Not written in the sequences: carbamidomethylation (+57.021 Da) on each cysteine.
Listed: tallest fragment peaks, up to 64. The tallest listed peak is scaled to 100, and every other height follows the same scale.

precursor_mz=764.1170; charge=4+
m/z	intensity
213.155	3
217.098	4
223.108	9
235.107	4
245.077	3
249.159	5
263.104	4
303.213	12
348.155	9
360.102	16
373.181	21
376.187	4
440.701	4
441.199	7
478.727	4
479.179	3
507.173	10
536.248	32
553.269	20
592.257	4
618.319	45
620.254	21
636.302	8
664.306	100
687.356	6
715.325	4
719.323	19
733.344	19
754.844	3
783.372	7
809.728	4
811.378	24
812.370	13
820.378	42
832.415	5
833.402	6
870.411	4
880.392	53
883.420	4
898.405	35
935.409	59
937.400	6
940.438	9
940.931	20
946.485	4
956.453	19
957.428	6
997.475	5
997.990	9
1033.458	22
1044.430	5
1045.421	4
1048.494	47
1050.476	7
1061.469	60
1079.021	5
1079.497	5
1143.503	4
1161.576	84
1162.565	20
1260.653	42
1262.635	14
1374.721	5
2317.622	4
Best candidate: RTDYQFSYIDEDFLVLIDSN(deam)GEEKR
Confidence in the match: confident
Modifications: deamidation on N20
Calculated monoisotopic mass: 3052.4302 Da
Precursor mass error: +2.9 ppm
Intensity explained: 71%
Backbone bonds with an ion: 16 of 24
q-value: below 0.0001
Protein: Eukaryotic translation initiation factor 5A (SMACR_01714, A0A8S9A1U8)
Protein's organism: Sordaria macrospora
Order not fixed by the main ion series: R1-D3, D10-F13, G21-E23, K24-R25
Peaks accounted for:
internal FS-H2O	217.10
internal FS	235.11
internal DE	245.08
internal DF	263.10
y2	303.21
internal DED	360.10
b3	373.18
internal DFL	376.19
b7-H2O++	440.70
b7-NH3++	441.20
internal DEDF	507.17
b4	536.25
y5	618.32
b5	664.31
y12++	687.36
y6-H2O	715.33
y6	733.34
b6	811.38
y7	820.38
a7	870.41
b7-H2O	880.39
b7	898.41
y8	935.41
y16++	940.44
b8-NH3	1044.43
y9	1048.49
b8	1061.47
y10	1161.58
y11	1260.65

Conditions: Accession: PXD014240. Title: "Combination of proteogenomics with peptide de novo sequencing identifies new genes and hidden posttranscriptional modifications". The sample material stems from Sordaria macrospora. Sample conditions: strain: R19027 (wild type); genotype: wild type; genome: PRJNA391581; material: mycelium; time: 7 days; medium: BMM liquid medium; method: trypsin digestion, pH 8. Proteins were subjected to digestion with trypsin.